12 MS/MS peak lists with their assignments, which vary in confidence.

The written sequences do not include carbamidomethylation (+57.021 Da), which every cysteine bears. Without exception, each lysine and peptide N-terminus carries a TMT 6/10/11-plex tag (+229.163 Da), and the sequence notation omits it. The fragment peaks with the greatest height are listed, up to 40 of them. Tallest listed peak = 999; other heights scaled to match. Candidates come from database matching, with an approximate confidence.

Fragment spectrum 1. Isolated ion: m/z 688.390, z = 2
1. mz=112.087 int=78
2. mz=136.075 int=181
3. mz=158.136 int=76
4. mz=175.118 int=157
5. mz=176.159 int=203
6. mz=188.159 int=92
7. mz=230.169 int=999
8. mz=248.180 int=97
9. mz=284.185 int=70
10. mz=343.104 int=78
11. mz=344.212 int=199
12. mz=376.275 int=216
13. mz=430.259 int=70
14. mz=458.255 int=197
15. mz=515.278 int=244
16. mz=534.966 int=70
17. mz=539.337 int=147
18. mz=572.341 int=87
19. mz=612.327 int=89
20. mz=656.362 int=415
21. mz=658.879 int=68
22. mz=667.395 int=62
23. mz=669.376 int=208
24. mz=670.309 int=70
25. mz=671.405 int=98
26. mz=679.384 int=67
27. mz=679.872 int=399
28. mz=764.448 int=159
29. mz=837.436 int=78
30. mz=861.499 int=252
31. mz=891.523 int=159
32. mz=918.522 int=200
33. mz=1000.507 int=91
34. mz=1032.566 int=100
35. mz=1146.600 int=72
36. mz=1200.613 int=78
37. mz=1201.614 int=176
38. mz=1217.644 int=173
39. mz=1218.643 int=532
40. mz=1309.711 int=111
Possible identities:
1) NNGPPQYK: 99%
Theoretical neutral mass: 1374.7661 Da | Taxon: Nematostella vectensis
Ion assignments:
136.075: Imm-Y
230.169: cleaved tag
344.212: b(1)
376.275: y(1)
430.259: a(2)
458.255: b(2)
515.278: b(3)
539.337: y(2)
612.327: b(4)
667.395: y(3)
679.384: precursor-H2O++
679.872: precursor-NH3++
764.448: y(4)
837.436: b(6)
861.499: y(5)
918.522: y(6)
1000.507: b(7)
1032.566: y(7)

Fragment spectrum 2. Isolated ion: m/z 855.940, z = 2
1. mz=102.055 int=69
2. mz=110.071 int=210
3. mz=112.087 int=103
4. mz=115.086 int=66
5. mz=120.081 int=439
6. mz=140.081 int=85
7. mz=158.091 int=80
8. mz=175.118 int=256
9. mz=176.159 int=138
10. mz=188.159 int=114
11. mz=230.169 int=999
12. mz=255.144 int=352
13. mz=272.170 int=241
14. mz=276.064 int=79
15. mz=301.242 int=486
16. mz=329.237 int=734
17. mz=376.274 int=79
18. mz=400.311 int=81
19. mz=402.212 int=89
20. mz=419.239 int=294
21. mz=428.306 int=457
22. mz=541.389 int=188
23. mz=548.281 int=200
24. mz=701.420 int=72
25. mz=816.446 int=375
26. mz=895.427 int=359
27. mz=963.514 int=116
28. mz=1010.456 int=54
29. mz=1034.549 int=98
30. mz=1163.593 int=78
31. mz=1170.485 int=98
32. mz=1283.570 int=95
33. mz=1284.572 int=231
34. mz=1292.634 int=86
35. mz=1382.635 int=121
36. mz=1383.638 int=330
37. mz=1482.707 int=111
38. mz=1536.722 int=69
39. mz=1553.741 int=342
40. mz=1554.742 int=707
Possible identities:
1) VVLCDFAEEFPR: 50%
2) VVICDFAEEFPR: 50%
Ion assignments for the first candidate:
102.055: Imm-E
112.087: Imm-R-NH3
120.081: Imm-F
158.091: y(1)-NH3
175.118: y(1)
230.169: cleaved tag
255.144: y(2)-NH3
272.170: y(2)
276.064: int(CD)
301.242: a(1)
329.237: b(1)
400.311: a(2)
402.212: y(3)-NH3
419.239: y(3)
428.306: b(2)
541.389: b(3)
548.281: y(4)
701.420: b(4)
816.446: b(5)
895.427: y(7)
963.514: b(6)
1010.456: y(8)
1034.549: b(7)
1163.593: b(8)
1170.485: y(9)
1283.570: y(10)
1292.634: b(9)
1382.635: y(11)

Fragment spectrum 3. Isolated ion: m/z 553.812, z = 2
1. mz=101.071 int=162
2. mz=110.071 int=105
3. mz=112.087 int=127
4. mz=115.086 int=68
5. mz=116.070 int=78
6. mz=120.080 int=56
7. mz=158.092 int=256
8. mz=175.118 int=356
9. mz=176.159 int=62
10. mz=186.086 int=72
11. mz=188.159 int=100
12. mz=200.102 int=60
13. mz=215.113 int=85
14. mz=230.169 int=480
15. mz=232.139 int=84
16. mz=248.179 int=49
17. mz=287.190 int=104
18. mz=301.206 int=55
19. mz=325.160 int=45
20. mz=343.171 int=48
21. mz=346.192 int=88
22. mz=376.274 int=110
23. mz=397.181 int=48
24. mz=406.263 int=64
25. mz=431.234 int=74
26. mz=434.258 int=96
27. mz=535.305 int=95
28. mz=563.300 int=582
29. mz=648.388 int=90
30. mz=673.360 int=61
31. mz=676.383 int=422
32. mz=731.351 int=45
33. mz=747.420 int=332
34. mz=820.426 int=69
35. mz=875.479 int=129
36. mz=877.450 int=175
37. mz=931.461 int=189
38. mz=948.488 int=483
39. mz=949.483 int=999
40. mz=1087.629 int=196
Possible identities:
1) GFEIAQGR: 99%
Theoretical neutral mass: 1105.6083 Da
Ion assignments:
101.071: Imm-Q
112.087: Imm-R-NH3
120.080: Imm-F
158.092: y(1)-NH3
175.118: y(1)
186.086: int(QG)
200.102: int(AQ)
215.113: y(2)-NH3
230.169: cleaved tag
232.139: y(2)
287.190: b(1)
343.171: y(3)-NH3
406.263: a(2)
431.234: y(4)
434.258: b(2)
535.305: a(3)
563.300: b(3)
648.388: a(4)
673.360: y(6)
676.383: b(4)
747.420: b(5)
820.426: y(7)
875.479: b(6)

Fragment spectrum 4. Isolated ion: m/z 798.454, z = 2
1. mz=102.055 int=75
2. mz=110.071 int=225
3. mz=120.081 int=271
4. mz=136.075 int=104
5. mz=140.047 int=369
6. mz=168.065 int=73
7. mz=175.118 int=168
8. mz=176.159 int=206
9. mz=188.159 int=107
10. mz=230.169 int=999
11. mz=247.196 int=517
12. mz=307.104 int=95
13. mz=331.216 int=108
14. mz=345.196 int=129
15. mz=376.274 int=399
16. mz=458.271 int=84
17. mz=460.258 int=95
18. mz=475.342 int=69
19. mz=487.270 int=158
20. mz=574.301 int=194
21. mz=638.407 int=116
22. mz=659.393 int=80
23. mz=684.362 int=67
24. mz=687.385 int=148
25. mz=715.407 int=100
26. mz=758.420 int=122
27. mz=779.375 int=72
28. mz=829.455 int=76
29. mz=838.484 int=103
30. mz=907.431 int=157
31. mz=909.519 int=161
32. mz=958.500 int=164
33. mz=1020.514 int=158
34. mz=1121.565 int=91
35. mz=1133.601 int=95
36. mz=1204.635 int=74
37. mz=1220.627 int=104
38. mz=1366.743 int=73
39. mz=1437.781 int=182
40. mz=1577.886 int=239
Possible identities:
1) TENIAAEYVK: 99%
Theoretical neutral mass: 1594.8972 Da | Taxon: Nematostella vectensis
Ion assignments:
102.055: Imm-E
136.075: Imm-Y
230.169: cleaved tag
331.216: b(1)
376.274: y(1)
460.258: b(2)
475.342: y(2)
574.301: b(3)
638.407: y(3)
659.393: a(4)
687.385: b(4)
758.420: b(5)
829.455: b(6)
838.484: y(5)
909.519: y(6)
958.500: b(7)
1121.565: b(8)
1220.627: b(9)

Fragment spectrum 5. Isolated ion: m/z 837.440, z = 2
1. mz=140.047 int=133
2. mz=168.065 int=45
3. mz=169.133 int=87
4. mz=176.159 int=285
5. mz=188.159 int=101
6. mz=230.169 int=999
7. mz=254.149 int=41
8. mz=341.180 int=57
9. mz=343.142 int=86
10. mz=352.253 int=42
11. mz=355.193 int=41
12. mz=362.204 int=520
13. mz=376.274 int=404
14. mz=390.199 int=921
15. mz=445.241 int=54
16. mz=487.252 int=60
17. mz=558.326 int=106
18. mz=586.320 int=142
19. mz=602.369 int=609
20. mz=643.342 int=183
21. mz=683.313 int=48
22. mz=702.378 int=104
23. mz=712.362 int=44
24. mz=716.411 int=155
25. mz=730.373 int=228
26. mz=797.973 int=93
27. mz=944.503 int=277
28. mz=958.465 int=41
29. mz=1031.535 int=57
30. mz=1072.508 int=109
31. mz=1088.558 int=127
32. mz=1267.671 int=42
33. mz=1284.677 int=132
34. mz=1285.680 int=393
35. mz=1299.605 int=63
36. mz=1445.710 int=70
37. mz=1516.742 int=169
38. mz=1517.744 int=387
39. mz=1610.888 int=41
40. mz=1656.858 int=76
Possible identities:
1) CPVGSPMNPEK: 99%
Theoretical neutral mass: 1672.8682 Da | Taxon: Nematostella vectensis
Ion assignments:
230.169: cleaved tag
254.149: int(PVG)
341.180: int(PVGS)
343.142: int(PMN)
362.204: a(1)
376.274: y(1)
390.199: b(1)
487.252: b(2)
558.326: a(3)
586.320: b(3)
602.369: y(3)
643.342: b(4)
702.378: a(5)
712.362: b(5)-H2O
716.411: y(4)
730.373: b(5)
944.503: y(6)
958.465: b(7)
1031.535: y(7)
1072.508: b(8)
1088.558: y(8)
1284.677: y(10)

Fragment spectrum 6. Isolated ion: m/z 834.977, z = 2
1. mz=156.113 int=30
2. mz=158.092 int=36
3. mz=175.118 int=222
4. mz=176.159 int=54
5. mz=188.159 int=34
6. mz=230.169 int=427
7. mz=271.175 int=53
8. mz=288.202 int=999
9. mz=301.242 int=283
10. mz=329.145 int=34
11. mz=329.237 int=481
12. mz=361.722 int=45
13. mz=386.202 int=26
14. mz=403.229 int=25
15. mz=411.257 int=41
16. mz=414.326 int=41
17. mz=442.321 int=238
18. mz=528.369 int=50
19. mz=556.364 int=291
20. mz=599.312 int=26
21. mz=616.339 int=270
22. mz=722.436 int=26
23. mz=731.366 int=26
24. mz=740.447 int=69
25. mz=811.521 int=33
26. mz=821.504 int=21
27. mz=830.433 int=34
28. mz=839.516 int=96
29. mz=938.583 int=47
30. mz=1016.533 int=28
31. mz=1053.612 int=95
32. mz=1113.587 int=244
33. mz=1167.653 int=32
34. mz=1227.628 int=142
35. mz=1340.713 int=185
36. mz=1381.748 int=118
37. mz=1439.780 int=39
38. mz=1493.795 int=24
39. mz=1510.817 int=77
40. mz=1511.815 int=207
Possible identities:
1) VINPSVVDNVDLR: 99%
Theoretical neutral mass: 1667.9409 Da | Taxon: Nematostella vectensis
Ion assignments:
158.092: y(1)-NH3
175.118: y(1)
230.169: cleaved tag
271.175: y(2)-NH3
288.202: y(2)
301.242: a(1)
329.145: int(VDN)
329.237: b(1)
386.202: y(3)-NH3
403.229: y(3)
414.326: a(2)
442.321: b(2)
528.369: a(3)
556.364: b(3)
599.312: y(5)-NH3
616.339: y(5)
722.436: b(5)-H2O
731.366: y(6)
740.447: b(5)
811.521: a(6)
821.504: b(6)-H2O
830.433: y(7)
839.516: b(6)
938.583: b(7)
1016.533: y(9)
1053.612: b(8)
1113.587: y(10)
1167.653: b(9)
1227.628: y(11)
1340.713: y(12)
1381.748: b(11)

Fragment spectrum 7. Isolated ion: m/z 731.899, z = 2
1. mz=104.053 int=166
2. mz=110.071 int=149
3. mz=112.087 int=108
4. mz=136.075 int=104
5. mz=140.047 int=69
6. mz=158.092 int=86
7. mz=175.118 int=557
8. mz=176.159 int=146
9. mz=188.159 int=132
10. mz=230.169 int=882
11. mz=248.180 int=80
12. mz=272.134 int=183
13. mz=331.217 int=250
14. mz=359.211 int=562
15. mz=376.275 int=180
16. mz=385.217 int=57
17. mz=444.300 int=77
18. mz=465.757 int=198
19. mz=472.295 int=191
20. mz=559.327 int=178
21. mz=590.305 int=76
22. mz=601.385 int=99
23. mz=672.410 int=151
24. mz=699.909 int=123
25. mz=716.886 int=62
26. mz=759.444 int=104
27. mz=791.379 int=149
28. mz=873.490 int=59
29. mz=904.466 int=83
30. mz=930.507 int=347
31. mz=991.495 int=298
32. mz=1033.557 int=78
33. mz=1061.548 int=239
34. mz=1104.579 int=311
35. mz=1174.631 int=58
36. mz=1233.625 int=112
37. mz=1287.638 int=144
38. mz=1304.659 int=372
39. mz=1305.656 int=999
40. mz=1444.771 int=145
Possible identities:
1) EISLSNGMINR: 99%
Theoretical neutral mass: 1461.7813 Da | Taxon: Nematostella vectensis
Ion assignments:
104.053: Imm-M
112.087: Imm-R-NH3
158.092: y(1)-NH3
175.118: y(1)
230.169: cleaved tag
272.134: y(2)-NH3
331.217: a(1)
359.211: b(1)
385.217: y(3)-NH3
444.300: a(2)
472.295: b(2)
559.327: b(3)
590.305: y(5)
672.410: b(4)
759.444: b(5)
791.379: y(7)
873.490: b(6)
904.466: y(8)
930.507: b(7)
991.495: y(9)
1033.557: a(8)
1061.548: b(8)
1104.579: y(10)
1174.631: b(9)

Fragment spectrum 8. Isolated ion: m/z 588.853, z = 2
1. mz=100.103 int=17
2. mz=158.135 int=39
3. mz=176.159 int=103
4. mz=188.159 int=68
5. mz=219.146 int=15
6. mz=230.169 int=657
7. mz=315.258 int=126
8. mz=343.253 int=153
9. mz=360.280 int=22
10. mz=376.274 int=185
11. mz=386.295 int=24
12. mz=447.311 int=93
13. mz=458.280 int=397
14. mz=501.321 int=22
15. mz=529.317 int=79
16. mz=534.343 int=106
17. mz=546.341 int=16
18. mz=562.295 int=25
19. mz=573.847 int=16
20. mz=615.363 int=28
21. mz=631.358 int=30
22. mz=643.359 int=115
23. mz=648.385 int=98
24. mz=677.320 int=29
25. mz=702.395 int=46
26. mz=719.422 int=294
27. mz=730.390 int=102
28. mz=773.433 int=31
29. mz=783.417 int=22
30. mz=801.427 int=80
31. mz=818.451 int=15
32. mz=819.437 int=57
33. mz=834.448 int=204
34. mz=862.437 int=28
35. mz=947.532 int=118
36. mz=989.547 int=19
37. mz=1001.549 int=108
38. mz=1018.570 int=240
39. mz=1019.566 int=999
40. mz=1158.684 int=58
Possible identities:
1) LDANSAK: 99%
Theoretical neutral mass: 1175.6916 Da | Taxon: Nematostella vectensis
Ion assignments:
230.169: cleaved tag
315.258: a(1)
343.253: b(1)
376.274: y(1)
447.311: y(2)
458.280: b(2)
501.321: a(3)
529.317: b(3)
534.343: y(3)
615.363: a(4)
631.358: y(4)-NH3
643.359: b(4)
648.385: y(4)
702.395: y(5)-NH3
719.422: y(5)
730.390: b(5)
773.433: a(6)
783.417: b(6)-H2O
801.427: b(6)
834.448: y(6)

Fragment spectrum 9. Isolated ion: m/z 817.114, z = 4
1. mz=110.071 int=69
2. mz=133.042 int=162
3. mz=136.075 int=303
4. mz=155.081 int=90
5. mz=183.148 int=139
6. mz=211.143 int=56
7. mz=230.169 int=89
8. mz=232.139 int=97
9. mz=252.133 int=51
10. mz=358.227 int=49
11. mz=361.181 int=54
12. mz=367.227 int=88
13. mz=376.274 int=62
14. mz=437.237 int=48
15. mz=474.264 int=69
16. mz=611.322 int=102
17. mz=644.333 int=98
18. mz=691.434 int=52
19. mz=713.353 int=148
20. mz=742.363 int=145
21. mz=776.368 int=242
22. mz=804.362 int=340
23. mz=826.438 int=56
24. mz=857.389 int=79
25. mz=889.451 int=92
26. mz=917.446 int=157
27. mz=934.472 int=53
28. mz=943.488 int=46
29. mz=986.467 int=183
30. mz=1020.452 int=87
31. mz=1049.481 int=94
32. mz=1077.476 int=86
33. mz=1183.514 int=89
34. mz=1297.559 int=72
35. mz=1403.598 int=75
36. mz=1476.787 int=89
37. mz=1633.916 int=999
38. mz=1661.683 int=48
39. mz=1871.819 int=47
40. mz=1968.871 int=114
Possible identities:
1) HYGGCLCYGPPIEEGYYYDMHLEGR: 99%
Theoretical neutral mass: 3264.4306 Da | Taxon: Nematostella vectensis
Ion assignments:
110.071: Imm-H
133.042: Imm-C(cam)
136.075: Imm-Y
155.081: int(GP)
183.148: int(PI-CO)
211.143: int(PI)
230.169: cleaved tag
232.139: y(2)
252.133: int(GPP)
361.181: y(3)
367.227: b(1)
437.237: int(PPIE)
474.264: y(4)
611.322: y(5)
644.333: b(4)
742.363: y(6)
776.368: a(5)
804.362: b(5)
857.389: y(7)
889.451: a(6)
917.446: b(6)
1020.452: y(8)
1049.481: a(7)
1077.476: b(7)
1183.514: y(9)
1297.559: b(9)
1403.598: y(11)
1661.683: y(13)
1871.819: y(15)
1968.871: y(16)

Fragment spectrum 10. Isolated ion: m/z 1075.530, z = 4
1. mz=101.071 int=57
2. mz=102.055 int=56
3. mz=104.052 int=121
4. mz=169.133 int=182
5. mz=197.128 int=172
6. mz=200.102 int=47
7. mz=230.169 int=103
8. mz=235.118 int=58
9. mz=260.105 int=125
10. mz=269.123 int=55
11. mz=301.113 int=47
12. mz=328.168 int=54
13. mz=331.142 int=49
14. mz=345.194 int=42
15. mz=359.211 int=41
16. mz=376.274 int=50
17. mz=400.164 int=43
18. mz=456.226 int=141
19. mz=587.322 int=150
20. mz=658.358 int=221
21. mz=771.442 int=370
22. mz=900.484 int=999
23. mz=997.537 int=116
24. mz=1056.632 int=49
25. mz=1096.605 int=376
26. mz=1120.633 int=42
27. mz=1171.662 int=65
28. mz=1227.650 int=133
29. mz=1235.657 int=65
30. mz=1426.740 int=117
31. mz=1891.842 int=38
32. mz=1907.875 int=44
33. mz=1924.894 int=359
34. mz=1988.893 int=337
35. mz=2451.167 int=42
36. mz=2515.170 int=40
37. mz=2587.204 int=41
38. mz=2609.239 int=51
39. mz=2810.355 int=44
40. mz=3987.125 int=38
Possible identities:
1) EIDAIEPVMQASLSAGNELIPHCDEDDRDIVNM[+15.9949]K: 90%
Theoretical neutral mass: 4298.0911 Da | Taxon: Nematostella vectensis
Ion assignments:
101.071: Imm-Q
102.055: Imm-E
104.052: Imm-M
169.133: int(PV-CO)
197.128: int(PV)
200.102: int(QA)
230.169: cleaved tag
235.118: int(PH)
260.105: int(MQ)
301.113: int(GNE)
328.168: int(PVM)
331.142: int(MQA)
359.211: b(1)
376.274: y(1)
456.226: int(PVMQ)
587.322: b(3)
658.358: b(4)
771.442: b(5)
900.484: b(6)
997.537: b(7)
1056.632: y(7)-CH4SO
1096.605: b(8)
1120.633: y(7)
1171.662: y(8)-CH4SO
1227.650: b(9)
1235.657: y(8)
1426.740: b(11)
1891.842: y(13)
1924.894: y(14)-CH4SO
1988.893: y(14)
2451.167: y(19)-CH4SO
2515.170: y(19)
2609.239: y(21)-CH4SO

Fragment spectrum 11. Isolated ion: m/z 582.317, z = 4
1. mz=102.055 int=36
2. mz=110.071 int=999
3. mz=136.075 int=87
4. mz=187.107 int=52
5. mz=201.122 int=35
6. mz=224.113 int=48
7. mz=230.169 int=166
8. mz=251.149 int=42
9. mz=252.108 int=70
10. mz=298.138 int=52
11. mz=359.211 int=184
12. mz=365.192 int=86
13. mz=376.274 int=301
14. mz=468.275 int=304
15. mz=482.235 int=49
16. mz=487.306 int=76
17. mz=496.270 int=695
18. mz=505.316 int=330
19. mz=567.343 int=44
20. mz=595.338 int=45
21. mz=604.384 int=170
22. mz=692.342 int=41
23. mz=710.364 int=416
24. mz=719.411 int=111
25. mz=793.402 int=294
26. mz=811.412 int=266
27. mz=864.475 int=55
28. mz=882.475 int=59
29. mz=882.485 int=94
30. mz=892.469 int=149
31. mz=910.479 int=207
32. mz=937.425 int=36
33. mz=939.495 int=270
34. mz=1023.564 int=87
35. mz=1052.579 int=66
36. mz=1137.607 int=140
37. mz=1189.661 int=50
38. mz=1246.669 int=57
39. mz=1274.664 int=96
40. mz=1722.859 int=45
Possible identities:
1) EHVDTVINHLGYDVEK: 99%
Theoretical neutral mass: 2325.2371 Da | Taxon: Nematostella vectensis
Ion assignments:
102.055: Imm-E
110.071: Imm-H
136.075: Imm-Y
201.122: int(TV)
224.113: int(NH-CO)
230.169: cleaved tag
251.149: int(HL)
252.108: int(NH)
359.211: b(1)
365.192: int(INH)
376.274: y(1)
468.275: a(2)
487.306: y(2)-H2O
496.270: b(2)
505.316: y(2)
567.343: a(3)
595.338: b(3)
604.384: y(3)
710.364: b(4)
719.411: y(4)
793.402: b(5)-H2O
811.412: b(5)
882.475: y(5)
882.485: a(6)
892.469: b(6)-H2O
910.479: b(6)
939.495: y(6)
1023.564: b(7)
1052.579: y(7)
1137.607: b(8)
1246.669: a(9)
1274.664: b(9)
1722.859: b(13)

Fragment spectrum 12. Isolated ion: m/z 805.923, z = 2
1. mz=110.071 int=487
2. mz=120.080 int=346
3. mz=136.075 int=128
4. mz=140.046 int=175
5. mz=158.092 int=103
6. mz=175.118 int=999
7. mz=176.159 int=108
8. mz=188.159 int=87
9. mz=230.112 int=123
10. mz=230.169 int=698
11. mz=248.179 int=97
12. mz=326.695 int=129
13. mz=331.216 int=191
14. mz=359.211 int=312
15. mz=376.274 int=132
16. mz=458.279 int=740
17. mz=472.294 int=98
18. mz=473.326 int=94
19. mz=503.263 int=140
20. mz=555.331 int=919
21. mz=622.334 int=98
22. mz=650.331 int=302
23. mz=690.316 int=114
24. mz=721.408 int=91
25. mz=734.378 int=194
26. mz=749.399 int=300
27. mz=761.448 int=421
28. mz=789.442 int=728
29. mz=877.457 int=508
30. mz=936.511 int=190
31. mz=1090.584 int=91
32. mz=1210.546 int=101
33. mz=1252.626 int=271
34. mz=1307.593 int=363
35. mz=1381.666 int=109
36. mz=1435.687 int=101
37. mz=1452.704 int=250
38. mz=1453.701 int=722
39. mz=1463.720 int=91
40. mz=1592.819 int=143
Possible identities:
1) EGSFVQPSLFDR: 99%
Theoretical neutral mass: 1609.8303 Da | Taxon: Nematostella vectensis
Ion assignments:
120.080: Imm-F
158.092: y(1)-NH3
175.118: y(1)
230.169: cleaved tag
331.216: a(1)
359.211: b(1)
503.263: b(3)
622.334: a(4)
650.331: b(4)
721.408: a(5)
734.378: y(6)
749.399: b(5)
877.457: b(6)
1252.626: y(11)

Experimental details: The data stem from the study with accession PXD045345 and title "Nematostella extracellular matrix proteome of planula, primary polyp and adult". The sample material stems from Nematostella vectensis. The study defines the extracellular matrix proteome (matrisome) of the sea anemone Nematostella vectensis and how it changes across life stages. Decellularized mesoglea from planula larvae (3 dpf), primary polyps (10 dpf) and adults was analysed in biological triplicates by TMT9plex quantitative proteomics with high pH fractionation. Proteolysis was carried out with trypsin. Measured on Q Exactive.